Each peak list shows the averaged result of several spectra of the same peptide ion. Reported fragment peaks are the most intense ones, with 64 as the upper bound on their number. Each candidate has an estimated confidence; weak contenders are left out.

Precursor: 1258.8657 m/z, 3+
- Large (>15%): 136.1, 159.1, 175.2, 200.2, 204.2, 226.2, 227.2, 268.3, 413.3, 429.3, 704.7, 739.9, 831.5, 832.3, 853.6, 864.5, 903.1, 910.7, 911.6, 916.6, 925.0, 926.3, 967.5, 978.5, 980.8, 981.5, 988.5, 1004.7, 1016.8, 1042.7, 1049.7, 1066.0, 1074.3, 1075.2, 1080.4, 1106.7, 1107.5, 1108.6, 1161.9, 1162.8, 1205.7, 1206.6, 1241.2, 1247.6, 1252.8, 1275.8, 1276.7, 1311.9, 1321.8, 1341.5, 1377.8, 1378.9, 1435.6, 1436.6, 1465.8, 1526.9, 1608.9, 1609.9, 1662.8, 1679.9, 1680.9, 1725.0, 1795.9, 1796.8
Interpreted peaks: y1 (175.2), y3^2+ (226.2), y6 (864.5), y11 (1321.8), y12 (1378.9), y13 (1465.8), y15 (1609.9), y16 (1725.0), y17 (1795.9), y25^2+ (1435.6), b30^2+ (1662.8), Imm-Y (136.1), Imm-W (159.1), y17 M+1 (1796.8)
Ranked matches: {"GPSTWDDFC(cam)HNHPEWIADGSSGDVGAN(deam)SYYLYR": 0.45, "GPSTWDDFC(cam)HN(deam)HPEWIADGSSGDVGANSYYLYR": 0.40}
Too few site-determining ions to place the modification firmly.

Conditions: The sample was obtained from Zea mays. The method of fragmentation was HCD. Low-resolution MS/MS; allow 0.5 m/z on fragment masses.